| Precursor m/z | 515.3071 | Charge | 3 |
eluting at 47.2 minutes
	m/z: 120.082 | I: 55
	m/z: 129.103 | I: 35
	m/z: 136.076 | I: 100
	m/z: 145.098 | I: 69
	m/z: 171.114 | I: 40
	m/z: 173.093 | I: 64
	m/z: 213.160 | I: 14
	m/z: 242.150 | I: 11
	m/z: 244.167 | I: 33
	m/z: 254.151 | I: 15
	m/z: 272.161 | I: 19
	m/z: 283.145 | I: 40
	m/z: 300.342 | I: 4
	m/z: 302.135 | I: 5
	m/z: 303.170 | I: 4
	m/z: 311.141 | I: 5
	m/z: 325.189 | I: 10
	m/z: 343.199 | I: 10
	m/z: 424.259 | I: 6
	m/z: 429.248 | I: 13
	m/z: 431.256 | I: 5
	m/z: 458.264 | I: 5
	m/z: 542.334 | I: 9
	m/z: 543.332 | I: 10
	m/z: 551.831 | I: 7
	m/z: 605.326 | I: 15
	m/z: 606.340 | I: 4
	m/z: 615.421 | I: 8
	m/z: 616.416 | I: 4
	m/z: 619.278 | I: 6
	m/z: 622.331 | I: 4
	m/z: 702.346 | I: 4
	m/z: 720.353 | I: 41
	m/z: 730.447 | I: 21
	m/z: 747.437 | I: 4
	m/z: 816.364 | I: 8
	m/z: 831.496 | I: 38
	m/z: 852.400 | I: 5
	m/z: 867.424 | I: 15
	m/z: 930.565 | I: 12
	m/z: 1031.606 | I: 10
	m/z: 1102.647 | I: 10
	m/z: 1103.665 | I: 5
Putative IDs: {"TAVAVATVTN[Deamidated]GKGLIK": 0.98}
PTMs: deamidation on N10 | Molecular formula: C68H122N18O22 | Theoretical neutral mass: 1542.8981 Da | Precursor mass error: +0.9 ppm | Cleavages seen: 9 of 15 | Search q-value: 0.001 | From protein: 40S ribosomal protein S16, putative (PF3D7_0813900, Q8IAX5) | Residues: 16-31 | Species: Plasmodium falciparum | Measured neutral mass: 1542.899 Da | Order taken from the database: T1-A2, G11-K16
Ions assigned:
| m/z | ion |
|---|---|
| 129.103 | y1-H2O |
| 145.098 | a2 |
| 171.114 | internal AV |
| 173.093 | b2 |
| 242.150 | internal AVA |
| 244.167 | a3 |
| 254.151 | b3-H2O |
| 272.161 | b3 |
| 325.189 | b4-H2O |
| 343.199 | b4 |
| 424.259 | b5-H2O |
| 551.831 | y11++ |
| 615.421 | y6 |
| 730.447 | y7 |
| 831.496 | y8 |
| 930.565 | y9 |
| 1031.606 | y10 |
| 1102.647 | y11 |

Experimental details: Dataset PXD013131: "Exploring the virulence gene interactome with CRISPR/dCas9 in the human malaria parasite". Source species: Plasmodium falciparum 3D7. Experimental condition: strain: 3D7. The digesting enzyme was trypsin. The peptide ions were fragmented by HCD; the mass spectrometer was Q Exactive HF-X.